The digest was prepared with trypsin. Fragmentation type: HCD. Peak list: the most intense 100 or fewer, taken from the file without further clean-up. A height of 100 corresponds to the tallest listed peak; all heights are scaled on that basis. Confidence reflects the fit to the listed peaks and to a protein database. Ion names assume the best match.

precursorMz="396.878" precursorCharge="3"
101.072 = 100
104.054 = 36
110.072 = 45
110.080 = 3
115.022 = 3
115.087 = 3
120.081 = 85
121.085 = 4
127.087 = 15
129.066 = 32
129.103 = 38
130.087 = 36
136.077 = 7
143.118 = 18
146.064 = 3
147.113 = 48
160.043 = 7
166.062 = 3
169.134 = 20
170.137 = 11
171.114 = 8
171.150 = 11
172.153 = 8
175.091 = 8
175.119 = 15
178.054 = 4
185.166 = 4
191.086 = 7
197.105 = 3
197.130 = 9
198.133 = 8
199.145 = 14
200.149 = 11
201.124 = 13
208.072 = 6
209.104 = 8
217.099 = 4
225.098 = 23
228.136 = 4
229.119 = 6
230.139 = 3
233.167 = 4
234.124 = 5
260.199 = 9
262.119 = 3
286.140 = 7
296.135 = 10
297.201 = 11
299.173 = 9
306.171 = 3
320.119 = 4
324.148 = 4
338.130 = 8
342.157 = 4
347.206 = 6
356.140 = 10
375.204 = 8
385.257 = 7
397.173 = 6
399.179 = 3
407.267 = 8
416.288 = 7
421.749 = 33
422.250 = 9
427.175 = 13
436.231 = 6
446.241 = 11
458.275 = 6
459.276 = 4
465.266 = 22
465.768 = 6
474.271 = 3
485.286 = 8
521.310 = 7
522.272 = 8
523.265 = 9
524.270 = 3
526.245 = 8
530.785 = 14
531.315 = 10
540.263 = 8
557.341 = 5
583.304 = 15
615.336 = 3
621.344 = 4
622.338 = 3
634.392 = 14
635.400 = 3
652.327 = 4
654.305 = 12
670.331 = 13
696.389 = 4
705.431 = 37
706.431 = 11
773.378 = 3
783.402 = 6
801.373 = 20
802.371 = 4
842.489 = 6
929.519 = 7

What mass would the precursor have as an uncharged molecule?
(m/z − 1.00728) × 3 = 1187.612 Da.

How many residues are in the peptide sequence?
11 residues.

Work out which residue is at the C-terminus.
K, that is, lysine.

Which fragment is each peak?
101.07 is a2; 104.05 is M immonium; 110.07 is H immonium; 120.08 is F immonium; 121.09 is F immonium isotope; 129.07 is b2; 129.10 is y1-H2O; 130.09 is y1-NH3; 147.11 is y1; 197.11 is internal-SH-CO; 209.10 is internal-HA; 225.10 is internal-SH; 228.14 is internal-LN; 234.12 is internal-NF-CO; 260.20 is y2; 262.12 is internal-NF; 296.14 is internal-SHA; 299.17 is internal-ALN; 338.13 is internal-MSH-H2O; 356.14 is internal-MSH; 375.20 is internal-LNF; 407.27 is y3; 421.75 is y7^2+; 422.25 is y7^2+ isotope; 427.18 is internal-AMSH; 436.23 is internal-HALN; 446.24 is internal-ALNF; 465.27 is y8^2+; 465.77 is y8^2+ isotope; 521.31 is y4; 522.27 is y9-NH3^2+; 530.79 is y9^2+; 634.39 is y5; 635.40 is y5 isotope; 705.43 is y6; 706.43 is y6 isotope; 842.49 is y7; 929.52 is y8

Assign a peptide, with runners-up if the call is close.
GAMSHALNFIK
Certainty: 0.99
Lower-ranked matches: none

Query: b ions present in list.
b2.